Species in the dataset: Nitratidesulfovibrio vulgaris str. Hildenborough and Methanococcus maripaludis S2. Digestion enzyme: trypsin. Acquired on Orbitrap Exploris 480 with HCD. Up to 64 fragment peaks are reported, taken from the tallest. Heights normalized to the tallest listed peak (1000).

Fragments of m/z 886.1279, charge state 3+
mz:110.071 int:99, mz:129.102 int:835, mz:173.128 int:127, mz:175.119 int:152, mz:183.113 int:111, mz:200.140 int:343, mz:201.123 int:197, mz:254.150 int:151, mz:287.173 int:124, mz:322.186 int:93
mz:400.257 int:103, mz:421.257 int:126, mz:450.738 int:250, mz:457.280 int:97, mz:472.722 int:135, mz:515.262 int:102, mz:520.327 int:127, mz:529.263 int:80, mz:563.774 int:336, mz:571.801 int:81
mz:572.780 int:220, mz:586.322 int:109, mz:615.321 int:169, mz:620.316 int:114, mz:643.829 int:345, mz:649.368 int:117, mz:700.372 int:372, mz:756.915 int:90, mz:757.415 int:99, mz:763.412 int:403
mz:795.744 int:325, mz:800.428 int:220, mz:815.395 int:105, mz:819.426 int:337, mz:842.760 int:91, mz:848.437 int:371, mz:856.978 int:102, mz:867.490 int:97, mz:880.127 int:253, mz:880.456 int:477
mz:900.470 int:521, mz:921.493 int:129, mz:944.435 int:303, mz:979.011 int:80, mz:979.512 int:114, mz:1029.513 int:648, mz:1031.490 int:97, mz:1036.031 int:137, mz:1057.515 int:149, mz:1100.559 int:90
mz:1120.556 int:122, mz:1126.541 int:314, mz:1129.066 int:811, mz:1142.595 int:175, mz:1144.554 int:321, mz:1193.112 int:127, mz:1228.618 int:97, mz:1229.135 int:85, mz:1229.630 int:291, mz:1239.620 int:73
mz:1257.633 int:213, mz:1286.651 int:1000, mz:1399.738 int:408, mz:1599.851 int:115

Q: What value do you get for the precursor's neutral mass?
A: 2655.362 Da, from (m/z − 1.00728) × 3.

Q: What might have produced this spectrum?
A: ISAKGENDEISIIGSIEHNEVVFR
Probability correct: 99%

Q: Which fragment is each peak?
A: 1286.651 = y11, 1129.066 = y20++, 1029.513 = y8, 900.470 = y7, 880.456 = prec-NH3+++, 1399.738 = y12, 763.412 = y6, 700.372 = b7, 848.437 = y23+++, 643.829 = y11++, 200.140 = AK internal, 819.426 = y22+++, 563.774 = b11-H2O++, 795.744 = y21+++, 1144.554 = b11, 1126.541 = b11-H2O, 944.435 = b9, 1229.630 = y10, 880.127 = prec-H2O+++, 450.738 = y7++, 800.428 = y14++, 572.780 = b11++, 1257.633 = b12, 201.123 = b2, 1142.595 = y9, 615.321 = y10++, 175.119 = y1, 254.150 = b3-H2O, 1057.515 = b10, 1036.031 = y18++, 472.722 = b9++, 921.493 = y16++, 520.327 = y4, 173.128 = a2, 1193.112 = y21++, 421.257 = y3, 287.173 = SAK internal, 1120.556 = y20-NH3++, 649.368 = y5, 1599.851 = y14, 979.512 = y17++ isotope, 620.316 = b12-H2O++, 183.113 = b2-H2O, 586.322 = b6, 815.395 = b8, 400.257 = b4, 856.978 = y15++, 515.262 = y8++, 110.071 = imm H, 757.415 = y13++ isotope, 457.280 = b5, 1228.618 = y22++, 322.186 = y2, 1100.559 = y19++, 756.915 = y13++, 571.801 = y9++, 979.011 = y17++, 529.263 = b10++, 1239.620 = b12-H2O